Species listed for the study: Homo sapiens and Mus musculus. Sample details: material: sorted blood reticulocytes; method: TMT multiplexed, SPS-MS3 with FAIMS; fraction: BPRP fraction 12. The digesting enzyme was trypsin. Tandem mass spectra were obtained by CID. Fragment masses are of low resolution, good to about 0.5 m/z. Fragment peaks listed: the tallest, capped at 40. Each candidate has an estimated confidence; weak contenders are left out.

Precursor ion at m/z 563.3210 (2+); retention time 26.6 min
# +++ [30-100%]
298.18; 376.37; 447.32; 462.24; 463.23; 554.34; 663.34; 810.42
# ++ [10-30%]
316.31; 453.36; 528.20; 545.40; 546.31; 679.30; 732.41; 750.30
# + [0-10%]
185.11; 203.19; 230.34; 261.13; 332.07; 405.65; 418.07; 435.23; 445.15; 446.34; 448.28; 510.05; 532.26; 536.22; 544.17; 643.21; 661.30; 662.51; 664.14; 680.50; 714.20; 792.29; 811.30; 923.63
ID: TTIFTDAK[TMT6plex]
Chance of being right: 99%
Cleavages seen: 5 of 7
Precursor neutral mass: 1124.627 Da
Identified fragments: y1 (376.37), y2 (447.32), y4 (663.34), y5 (810.42), y5++ (405.65), y6 (923.63), y6++ (462.24), b2 (203.19), b3 (316.31), b6 (679.30), b7 (750.30), y6-H2O++ (453.36), b2-H2O (185.11), b3-H2O (298.18), b4-H2O (445.15), b5-H2O (546.31), b6-H2O (661.30), b7-H2O (732.41), a4 (435.23), a5 (536.22), prec-H2O++ (554.34), y2 M+1 (448.28), y4 M+1 (664.14), b6 M+1 (680.50), y5 M+1 (811.30)